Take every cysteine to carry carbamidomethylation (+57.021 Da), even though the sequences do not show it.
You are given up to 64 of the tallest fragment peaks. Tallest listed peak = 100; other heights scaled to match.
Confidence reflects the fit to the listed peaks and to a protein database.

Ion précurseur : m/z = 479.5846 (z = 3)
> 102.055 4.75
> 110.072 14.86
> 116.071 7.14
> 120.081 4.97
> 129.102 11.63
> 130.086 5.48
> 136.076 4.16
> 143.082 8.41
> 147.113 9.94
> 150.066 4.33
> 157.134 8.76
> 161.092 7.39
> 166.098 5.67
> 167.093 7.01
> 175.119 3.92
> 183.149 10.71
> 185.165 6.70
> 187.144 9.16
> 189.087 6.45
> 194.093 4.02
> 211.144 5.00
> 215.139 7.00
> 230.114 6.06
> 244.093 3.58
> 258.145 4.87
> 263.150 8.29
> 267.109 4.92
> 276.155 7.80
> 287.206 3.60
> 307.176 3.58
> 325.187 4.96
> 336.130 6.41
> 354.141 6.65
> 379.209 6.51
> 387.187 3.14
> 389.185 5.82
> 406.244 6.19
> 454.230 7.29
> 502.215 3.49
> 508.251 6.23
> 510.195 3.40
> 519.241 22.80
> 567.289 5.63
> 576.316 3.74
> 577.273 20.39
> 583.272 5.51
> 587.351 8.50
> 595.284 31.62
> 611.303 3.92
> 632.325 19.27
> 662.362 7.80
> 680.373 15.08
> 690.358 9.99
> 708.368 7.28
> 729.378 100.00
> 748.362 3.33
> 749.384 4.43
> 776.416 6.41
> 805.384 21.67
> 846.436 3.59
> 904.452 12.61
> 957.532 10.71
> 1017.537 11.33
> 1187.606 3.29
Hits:
  IQHESIPLNEEK, confident, 99%
PTMs: none; Error: +0.9 ppm; Backbone bonds with an ion: 8 of 11; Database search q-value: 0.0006; Observed mass: 1435.732 Da; Residues whose order the peaks leave open: I1-H3, N9-E10
Peak annotations:
> 102.055 4.75 "immonium E"
> 110.072 14.86 "immonium H"
> 116.071 7.14 "n/a"
> 120.081 4.97 "n/a"
> 129.102 11.63 "y1-H2O"
> 130.086 5.48 "y1-NH3"
> 136.076 4.16 "n/a"
> 143.082 8.41 "n/a"
> 147.113 9.94 "y1"
> 150.066 4.33 "n/a"
> 157.134 8.76 "n/a"
> 161.092 7.39 "n/a"
> 166.098 5.67 "n/a"
> 167.093 7.01 "n/a"
> 175.119 3.92 "n/a"
> 183.149 10.71 "internal IP-CO"
> 185.165 6.70 "n/a"
> 187.144 9.16 "n/a"
> 189.087 6.45 "n/a"
> 194.093 4.02 "n/a"
> 211.144 5.00 "internal IP"
> 215.139 7.00 "n/a"
> 230.114 6.06 "n/a"
> 244.093 3.58 "internal NE"
> 258.145 4.87 "y2-H2O"
> 263.150 8.29 "n/a"
> 267.109 4.92 "internal HE"
> 276.155 7.80 "y2"
> 287.206 3.60 "n/a"
> 307.176 3.58 "n/a"
> 325.187 4.96 "internal PLN"
> 336.130 6.41 "internal HES-H2O"
> 354.141 6.65 "internal HES"
> 379.209 6.51 "b3"
> 387.187 3.14 "y3-H2O"
> 389.185 5.82 "n/a"
> 406.244 6.19 "n/a"
> 454.230 7.29 "internal PLNE"
> 502.215 3.49 "y4-NH3"
> 508.251 6.23 "b4"
> 510.195 3.40 "n/a"
> 519.241 22.80 "y4"
> 567.289 5.63 "a5"
> 576.316 3.74 "n/a"
> 577.273 20.39 "b5-H2O"
> 583.272 5.51 "internal PLNEE"
> 587.351 8.50 "n/a"
> 595.284 31.62 "b5"
> 611.303 3.92 "n/a"
> 632.325 19.27 "y5"
> 662.362 7.80 "n/a"
> 680.373 15.08 "a6"
> 690.358 9.99 "b6-H2O"
> 708.368 7.28 "b6"
> 729.378 100.00 "y6"
> 748.362 3.33 "n/a"
> 749.384 4.43 "n/a"
> 776.416 6.41 "n/a"
> 805.384 21.67 "n/a"
> 846.436 3.59 "n/a"
> 904.452 12.61 "n/a"
> 957.532 10.71 "n/a"
> 1017.537 11.33 "n/a"
> 1187.606 3.29 "n/a"

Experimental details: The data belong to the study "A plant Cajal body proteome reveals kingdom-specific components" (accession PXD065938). The sample analysed here came from Nicotiana benthamiana. Sample conditions: material: leaf; extract: streptavidin-enriched biotinylated proteins; treatment: biotin labelling; method: Q Exactive HF, top7; pooled peak list. Enzyme used for proteolysis: trypsin. Processing: isotope clusters collapsed and converted to charge 1; other peaks left as measured.